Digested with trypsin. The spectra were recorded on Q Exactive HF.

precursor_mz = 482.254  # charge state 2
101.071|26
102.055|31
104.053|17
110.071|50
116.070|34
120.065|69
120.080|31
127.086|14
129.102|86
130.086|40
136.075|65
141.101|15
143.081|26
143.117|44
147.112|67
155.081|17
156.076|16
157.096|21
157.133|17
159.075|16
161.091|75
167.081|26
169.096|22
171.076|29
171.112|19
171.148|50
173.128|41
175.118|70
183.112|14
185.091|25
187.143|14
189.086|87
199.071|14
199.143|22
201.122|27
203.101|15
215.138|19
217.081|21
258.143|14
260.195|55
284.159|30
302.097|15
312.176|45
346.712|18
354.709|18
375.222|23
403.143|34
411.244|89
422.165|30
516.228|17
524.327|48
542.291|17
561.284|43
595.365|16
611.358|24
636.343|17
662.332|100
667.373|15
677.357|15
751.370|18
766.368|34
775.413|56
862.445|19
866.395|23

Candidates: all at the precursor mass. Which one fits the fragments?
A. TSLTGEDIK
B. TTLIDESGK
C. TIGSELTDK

The peptide is TSLTGEDIK (A). Count the b and y ions that match: 8 for A, 3 for B and 3 for C.

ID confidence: confident
Fragment annotation:
* 147.112 = y1
* 260.195 = y2
* 375.222 = y3
* 561.284 = y5
* 662.332 = y6
* 775.413 = y7
* 862.445 = y8
* 189.086 = b2
* 129.102 = y1-H2O
* 130.086 = y1-NH3
* 171.076 = b2-H2O
* 284.159 = b3-H2O
* 161.091 = a2
* 302.097 = internal GED
* 403.143 = internal TGED
* 102.055 = imm. E